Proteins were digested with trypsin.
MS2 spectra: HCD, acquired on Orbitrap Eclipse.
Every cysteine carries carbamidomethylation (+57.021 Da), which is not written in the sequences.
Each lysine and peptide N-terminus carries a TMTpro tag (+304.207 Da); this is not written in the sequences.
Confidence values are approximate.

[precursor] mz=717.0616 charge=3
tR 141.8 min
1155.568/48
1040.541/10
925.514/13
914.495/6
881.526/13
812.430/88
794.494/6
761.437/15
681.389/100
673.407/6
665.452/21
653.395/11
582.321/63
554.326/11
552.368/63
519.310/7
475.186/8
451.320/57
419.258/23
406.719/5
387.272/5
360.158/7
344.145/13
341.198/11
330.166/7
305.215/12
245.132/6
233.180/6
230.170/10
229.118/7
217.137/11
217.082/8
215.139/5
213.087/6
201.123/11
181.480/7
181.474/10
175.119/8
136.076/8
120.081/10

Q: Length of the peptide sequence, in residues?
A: A total of 13 residues.

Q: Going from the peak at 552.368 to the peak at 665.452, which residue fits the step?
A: The residue mass of leucine or isoleucine (L/I) is 113.084, which matches the gap of 113.084.

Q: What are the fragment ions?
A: 451.320 [y1], 552.368 [y2], 665.452 [y3], 794.494 [y4], 881.526 [y5], 419.258 [b1], 582.321 [b2], 681.389 [b3], 812.430 [b4], 925.514 [b5], 1040.541 [b6], 1155.568 [b7], 554.326 [a2], 653.395 [a3], 201.123 [int IS], 215.139 [int LT], 217.082 [int SE], 217.137 [int MI-CO], 229.118 [int ID], 245.132 [int MI], 330.166 [int ISE], 344.145 [int IDD], 360.158 [int MID], 475.186 [int MIDD], 136.076 [Y immonium], 305.215 [intact tag]

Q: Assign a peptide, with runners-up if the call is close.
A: NYVMIDDISELTK
Posterior probability: 0.99
Other candidates: none found